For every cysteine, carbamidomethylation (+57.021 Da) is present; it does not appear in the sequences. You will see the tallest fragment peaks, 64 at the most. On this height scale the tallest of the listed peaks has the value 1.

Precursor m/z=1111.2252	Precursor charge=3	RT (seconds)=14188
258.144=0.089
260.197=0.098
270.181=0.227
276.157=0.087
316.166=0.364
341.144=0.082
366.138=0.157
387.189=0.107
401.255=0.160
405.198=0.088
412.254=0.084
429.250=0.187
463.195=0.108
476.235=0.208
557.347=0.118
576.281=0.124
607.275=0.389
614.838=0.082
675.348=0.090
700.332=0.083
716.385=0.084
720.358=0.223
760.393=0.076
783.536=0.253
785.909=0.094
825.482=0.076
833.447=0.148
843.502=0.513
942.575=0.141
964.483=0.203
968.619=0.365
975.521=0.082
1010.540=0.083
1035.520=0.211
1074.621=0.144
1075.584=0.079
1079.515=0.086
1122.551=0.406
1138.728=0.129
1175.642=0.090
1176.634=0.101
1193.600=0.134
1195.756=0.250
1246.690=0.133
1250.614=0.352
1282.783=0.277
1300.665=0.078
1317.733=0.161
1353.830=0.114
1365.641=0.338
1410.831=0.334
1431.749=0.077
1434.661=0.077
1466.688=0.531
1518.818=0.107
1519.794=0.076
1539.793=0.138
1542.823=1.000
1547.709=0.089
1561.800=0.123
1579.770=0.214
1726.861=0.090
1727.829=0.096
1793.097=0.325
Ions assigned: 276.157 is y2 | 405.198 is y3 | 476.235 is y4 | 607.275 is y5 | 720.358 is y6 | 833.447 is y7 | 964.483 is y8 | 1035.520 is y9 | 1122.551 is y10 | 1193.600 is y11 | 1250.614 is y12 | 1365.641 is y13 | 1466.688 is y14 | 1579.770 is y15 | 316.166 is b3 | 429.250 is b4 | 557.347 is b5 | 975.521 is b9 | 1175.642 is b11 | 1246.690 is b12 | 1317.733 is b13 | 1431.749 is b14 | 716.385 is b14(2+) | 258.144 is y2-H2O | 387.189 is y3-H2O | 614.838 is b12-H2O(2+) | 401.255 is a4
Sequence: PAFIKPYGTVTAANSSFLTDGASAMLIMAEEK, probability 0.99
Mods: none | Molecular formula: C149H235N35O47S2 | Precursor mass error: +0.7 ppm | Explained intensity: 45% | Bond coverage: 22 of 31 | Species: Homo sapiens | Measured neutral mass: 3330.654 Da | Order taken from the database: P1-F3, P6-T9, V10-T11, S15-F17, E31-K32

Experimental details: organism=Homo sapiens. The sample: material: high-grade serous ovarian tumour tissue; clinical group: high-grade serous ovarian cancer. Protease used: trypsin. The data were collected using HCD fragmentation.